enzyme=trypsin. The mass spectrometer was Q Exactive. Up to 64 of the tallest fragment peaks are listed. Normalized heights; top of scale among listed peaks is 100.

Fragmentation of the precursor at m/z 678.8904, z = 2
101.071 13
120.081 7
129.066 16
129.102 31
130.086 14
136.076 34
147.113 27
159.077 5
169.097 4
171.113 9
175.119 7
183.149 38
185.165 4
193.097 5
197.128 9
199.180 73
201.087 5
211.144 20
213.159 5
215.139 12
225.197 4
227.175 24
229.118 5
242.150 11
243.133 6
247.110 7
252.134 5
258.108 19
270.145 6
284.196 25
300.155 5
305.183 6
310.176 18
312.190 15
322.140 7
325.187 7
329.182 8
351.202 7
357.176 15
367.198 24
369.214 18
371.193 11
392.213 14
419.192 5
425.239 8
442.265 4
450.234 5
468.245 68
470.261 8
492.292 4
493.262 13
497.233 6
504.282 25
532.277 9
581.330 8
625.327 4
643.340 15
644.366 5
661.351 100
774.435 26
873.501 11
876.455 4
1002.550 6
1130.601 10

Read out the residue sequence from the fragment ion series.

From precursor m/z 678.8904 and charge 2+, the neutral mass comes to 1355.766 Da.

Reading from the C-terminal end, the y series starts at water plus a proton (19.018):
y1 147.113: +128.095 = K
y3 305.183: +158.070 = a gap that may be A + S, or G + T (this step gives no order)
y4 392.213: +87.030 = S
y5 493.262: +101.049 = T
y7 661.351: +168.089 = a gap that may be A + P (this step gives no order)
y8 774.435: +113.084 = L/I
y9 873.501: +99.066 = V
y10 1002.550: +129.049 = E
y(n) 1130.601: +128.051 = a gap that may be Q, or A + G (this step gives no order)
Step from the last y ion to MH+: 226.17 = a gap consistent with L/I + L/I

b-ion ladder, read starting at the N-terminus, from a single proton (1.007):
b2 227.175: +226.168 = a gap consistent with L/I + L/I
b3 284.196: +57.021 = G

Between the cleavages of b 284.196 and y 1002.550, by the precursor mass: 71.03 = A

Result: <gap 226.168>GAEVL<gap 168.089>TS<gap 158.070>K, incomplete where a mass is shown. Mass does not tell L from I, so L stands for either.

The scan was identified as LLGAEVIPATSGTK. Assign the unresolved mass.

- LL: calculated 226.168, observed 226.168
- PA: calculated 168.090, observed 168.089
- GT: calculated 158.069, observed 158.070
Peptide mass: 1355.766 Da (calculated).

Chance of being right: 0.99
Marked peaks: 129.102 y1-H2O, 130.086 y1-NH3, 147.113 y1, 199.180 a2, 227.175 b2, 242.150 LGA internal, 252.134 PAT-H2O internal, 258.108 GAE internal, 270.145 PAT internal, 284.196 b3, 300.155 AEV internal, 305.183 y3, 357.176 GAEV internal, 371.193 LGAE internal, 392.213 y4, 493.262 y5, 643.340 y7-H2O, 661.351 y7, 774.435 y8, 873.501 y9, 1002.550 y10, 1130.601 y12